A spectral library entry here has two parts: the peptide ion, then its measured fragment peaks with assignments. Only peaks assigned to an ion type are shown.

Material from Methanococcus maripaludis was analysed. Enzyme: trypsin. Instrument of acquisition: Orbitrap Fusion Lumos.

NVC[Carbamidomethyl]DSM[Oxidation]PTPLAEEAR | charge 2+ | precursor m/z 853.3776
<p m="983.510" h="100"/> y9
<p m="785.410" h="36"/> y7
<p m="186.122" h="27"/> a2
<p m="1153.576" h="12"/> y11-CH4SO
<p m="1428.628" h="9"/> y13-CH4SO
<p m="575.278" h="9"/> y5
<p m="246.154" h="9"/> y2
<p m="504.238" h="8"/> y4
<p m="821.373" h="8"/> precursor-CH4SO++
<p m="214.116" h="7"/> b2
<p m="175.117" h="7"/> y1
<p m="363.094" h="7"/> C[Carbamidomethyl]DS internal
<p m="1217.575" h="7"/> y11
<p m="375.197" h="6"/> y3
<p m="1332.607" h="6"/> y12
<p m="374.149" h="6"/> b3
<p m="276.063" h="6"/> C[Carbamidomethyl]D internal
<p m="1130.542" h="6"/> y10
<p m="345.085" h="5"/> C[Carbamidomethyl]DS-H2O internal
<p m="1493.629" h="5"/> y13 13C
<p m="1066.552" h="5"/> y10-CH4SO
<p m="510.125" h="5"/> C[Carbamidomethyl]DSM[Oxidation] internal
<p m="1492.620" h="4"/> y13
<p m="133.042" h="4"/> C(cam) immonium
<p m="965.497" h="4"/> y9-H2O
<p m="966.476" h="4"/> y9-NH3
<p m="886.460" h="3"/> y8
<p m="705.230" h="3"/> b6-H2O
<p m="197.089" h="2"/> b2-NH3
How sure: 99%

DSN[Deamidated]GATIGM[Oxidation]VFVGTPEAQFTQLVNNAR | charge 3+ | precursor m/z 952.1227
<p m="915.496" h="100"/> y8
<p m="1062.565" h="95"/> y9
<p m="573.307" h="80"/> y5
<p m="474.240" h="60"/> y4
<p m="1487.751" h="59"/> y13
<p m="814.451" h="57"/> y7
<p m="686.392" h="51"/> y6
<p m="1190.621" h="46"/> y10
<p m="1261.660" h="44"/> y11
<p m="298.139" h="41"/> PEA internal
<p m="227.102" h="41"/> PE internal
<p m="426.198" h="32"/> PEAQ internal
<p m="175.118" h="28"/> y1
<p m="744.380" h="24"/> y13++
<p m="120.080" h="23"/> F immonium
<p m="1645.819" h="21"/> y15
<p m="963.405" h="21"/> b10
<p m="642.272" h="21"/> b7-H2O
<p m="529.187" h="19"/> b6-H2O
<p m="304.131" h="16"/> GM[Oxidation]V internal
<p m="360.199" h="16"/> y3
<p m="1209.534" h="16"/> b12
<p m="1173.582" h="15"/> y10-NH3
<p m="1110.469" h="15"/> b11
<p m="660.283" h="14"/> b7
<p m="199.107" h="14"/> TP internal
<p m="246.154" h="14"/> y2
<p m="1390.691" h="13"/> y12
<p m="864.342" h="12"/> b9
<p m="446.152" h="12"/> b5
<p m="846.332" h="11"/> b9-H2O
<p m="735.865" h="11"/> y13-NH3++
<p m="1349.603" h="9"/> b14-H2O
<p m="586.811" h="9"/> y10-H2O++
<p m="1367.597" h="9"/> b14
<p m="1045.527" h="9"/> y9-NH3
<p m="457.211" h="9"/> y4-NH3
<p m="1092.470" h="9"/> b11-H2O
<p m="797.425" h="8"/> y7-NH3
<p m="1244.618" h="8"/> y11-NH3
<p m="230.111" h="8"/> TQ internal
<p m="451.197" h="7"/> GM[Oxidation]VF internal
<p m="735.371" h="7"/> y13-H2O++
<p m="428.135" h="7"/> b5-H2O
How sure: 90%

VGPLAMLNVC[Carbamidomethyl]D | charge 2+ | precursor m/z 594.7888
<p m="294.075" h="100"/> y2
<p m="133.042" h="50"/> C(cam) immonium
<p m="276.064" h="50"/> y2-H2O
<p m="779.409" h="26"/> b8-NH3
<p m="438.271" h="26"/> b5
<p m="895.503" h="22"/> b9
<p m="569.309" h="21"/> b6
<p m="339.240" h="21"/> a4
<p m="796.428" h="20"/> b8
<p m="86.096" h="18"/> L/I immonium
<p m="682.393" h="18"/> b7
<p m="282.181" h="17"/> PLA internal
<p m="254.149" h="16"/> b3
<p m="268.165" h="15"/> GPL internal
<p m="367.233" h="14"/> b4
<p m="410.275" h="14"/> a5
<p m="339.201" h="13"/> GPLA internal
<p m="359.173" h="13"/> MLN internal
<p m="327.202" h="11"/> LNV internal
<p m="393.145" h="11"/> y3
<p m="129.102" h="9"/> a2
<p m="458.241" h="7"/> MLNV internal
<p m="430.210" h="7"/> AMLN internal
<p m="878.485" h="7"/> b9-NH3
<p m="620.275" h="7"/> y5
<p m="413.220" h="6"/> PLAM internal
How sure: 99%

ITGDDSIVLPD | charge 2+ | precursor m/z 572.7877
<p m="231.097" h="100"/> y2
<p m="86.096" h="18"/> L/I immonium
<p m="344.181" h="5"/> y3
<p m="389.131" h="4"/> TGDD internal
<p m="801.395" h="4"/> b8
<p m="215.138" h="4"/> b2
<p m="201.122" h="4"/> SI internal
<p m="589.246" h="3"/> b6
<p m="187.143" h="3"/> a2
<p m="684.323" h="3"/> b7-H2O
<p m="702.331" h="3"/> b7
<p m="674.332" h="2"/> a7
<p m="213.159" h="2"/> IV internal
<p m="783.390" h="2"/> b8-H2O
<p m="183.113" h="2"/> SI-H2O internal
<p m="88.039" h="2"/> D immonium
<p m="213.086" h="2"/> y2-H2O
<p m="185.163" h="2"/> IV-CO internal
How sure: 99%